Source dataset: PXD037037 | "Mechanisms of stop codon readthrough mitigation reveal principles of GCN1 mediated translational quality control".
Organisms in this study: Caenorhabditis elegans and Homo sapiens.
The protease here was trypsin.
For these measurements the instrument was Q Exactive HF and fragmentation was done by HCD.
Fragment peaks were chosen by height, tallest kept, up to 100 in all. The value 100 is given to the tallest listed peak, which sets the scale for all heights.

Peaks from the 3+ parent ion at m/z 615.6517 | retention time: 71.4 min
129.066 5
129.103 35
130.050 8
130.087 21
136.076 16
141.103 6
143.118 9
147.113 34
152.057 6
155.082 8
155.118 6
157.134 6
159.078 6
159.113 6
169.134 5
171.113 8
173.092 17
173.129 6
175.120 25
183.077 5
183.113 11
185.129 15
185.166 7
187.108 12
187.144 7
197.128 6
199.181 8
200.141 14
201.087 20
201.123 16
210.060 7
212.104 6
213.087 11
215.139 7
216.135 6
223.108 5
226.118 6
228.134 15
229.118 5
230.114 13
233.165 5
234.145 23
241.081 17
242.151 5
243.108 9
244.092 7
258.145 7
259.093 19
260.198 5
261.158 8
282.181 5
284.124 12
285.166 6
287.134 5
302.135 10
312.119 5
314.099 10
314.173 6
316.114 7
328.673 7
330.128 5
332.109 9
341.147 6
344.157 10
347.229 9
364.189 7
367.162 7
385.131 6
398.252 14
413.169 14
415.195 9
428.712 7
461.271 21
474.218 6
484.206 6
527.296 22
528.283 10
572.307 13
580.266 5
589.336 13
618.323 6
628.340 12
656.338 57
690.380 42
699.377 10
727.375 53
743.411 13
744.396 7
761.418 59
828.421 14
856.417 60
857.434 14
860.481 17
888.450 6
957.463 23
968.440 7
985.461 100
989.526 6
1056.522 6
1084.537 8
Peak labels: 147.113 y1 +K, 234.145 y2 +S, 347.229 y3 +L, 461.271 y4 +N, 589.336 y5 +Q, 690.380 y6 +T, 761.418 y7 +A, 860.481 y8 +V, 989.526 y9 +E, 285.166 b2 +RQ, 398.252 b3 +I, 527.296 b4 +E, 656.338 b5 +E, 328.673 b5^2+, 727.375 b6 +A, 364.189 b6^2+, 856.417 b7 +E, 428.712 b7^2+, 985.461 b8 +E, 1084.537 b9 +V, 129.103 y1-H2O, 130.087 y1-NH3, 216.135 y2-H2O, 572.307 y5-NH3, 743.411 y7-H2O, 744.396 y7-NH3, 968.440 b8-NH3, 628.340 a5, 699.377 a6, 828.421 a7, 957.463 a8, 143.118 internal VA-CO, 155.082 internal AT-H2O, 171.113 internal VA, 173.092 internal AT, 173.129 internal LS-CO, 183.077 internal EA-H2O, 183.113 internal LS-H2O, 200.141 internal NL-CO, 201.087 internal EA, 201.123 internal LS, 212.104 internal TQ-H2O, 228.134 internal NL, 229.118 internal EV, 230.114 internal TQ, 241.081 internal EE-H2O, 242.151 internal QI, 243.108 internal QN, 259.093 internal EE, 312.119 internal EEA-H2O, 330.128 internal EEA, 344.157 internal TQN, 415.195 internal ATQN
Peptide candidates:
1) RQIEEAEEVATQNLSK: 99%
Modifications: none | Calculated monoisotopic mass: 1843.9276 Da | Precursor error: +3.1 ppm | Intensity explained: 72% | Protein match: Myosin-1 (myo-1, P02567) | Species: Caenorhabditis elegans | Observed mass: 1843.933 Da